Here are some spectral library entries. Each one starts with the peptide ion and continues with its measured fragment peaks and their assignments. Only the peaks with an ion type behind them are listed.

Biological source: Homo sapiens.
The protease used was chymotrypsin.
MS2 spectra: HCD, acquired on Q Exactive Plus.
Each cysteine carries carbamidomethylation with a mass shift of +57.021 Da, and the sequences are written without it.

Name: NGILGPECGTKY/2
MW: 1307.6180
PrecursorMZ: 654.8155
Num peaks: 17
136.075 32 imm Y
144.077 11 a2
172.071 72 b2
182.081 10 y1
257.160 16 a3
267.143 7 b3-H2O
268.128 13 b3-NH3
285.155 100 b3
310.175 6 y2
427.689 7 y7²⁺
512.743 5 y9²⁺
628.276 15 y5
673.294 6 int PECGTK
854.369 26 y7
893.380 4 y8-H2O
911.390 71 y8
1024.475 72 y9
Estimated probability: 99%